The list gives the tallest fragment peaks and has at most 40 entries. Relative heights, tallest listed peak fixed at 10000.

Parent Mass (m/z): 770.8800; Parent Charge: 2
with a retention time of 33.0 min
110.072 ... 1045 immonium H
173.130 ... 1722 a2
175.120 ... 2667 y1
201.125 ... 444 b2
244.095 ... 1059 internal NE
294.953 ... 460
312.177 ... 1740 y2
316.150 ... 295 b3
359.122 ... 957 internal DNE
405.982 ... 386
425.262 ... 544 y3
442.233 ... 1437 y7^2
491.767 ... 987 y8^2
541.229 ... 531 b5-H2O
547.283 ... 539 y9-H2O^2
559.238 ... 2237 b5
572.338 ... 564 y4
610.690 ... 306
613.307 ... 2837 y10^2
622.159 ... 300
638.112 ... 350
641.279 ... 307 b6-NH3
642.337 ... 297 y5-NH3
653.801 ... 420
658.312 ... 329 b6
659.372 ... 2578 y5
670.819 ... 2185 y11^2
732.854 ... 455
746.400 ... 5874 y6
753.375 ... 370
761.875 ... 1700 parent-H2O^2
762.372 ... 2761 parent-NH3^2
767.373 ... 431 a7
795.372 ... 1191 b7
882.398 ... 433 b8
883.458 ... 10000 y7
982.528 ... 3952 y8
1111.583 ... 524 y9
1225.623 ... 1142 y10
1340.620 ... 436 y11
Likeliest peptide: SLDNEVHSSFIHR 99%
Elemental formula: C66H101N21O22
Calculated mass: 1539.7430 Da
Intensity explained: 95%
Neutral mass: 1539.745 Da

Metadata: organism=Homo sapiens. Fragmentation: HCD.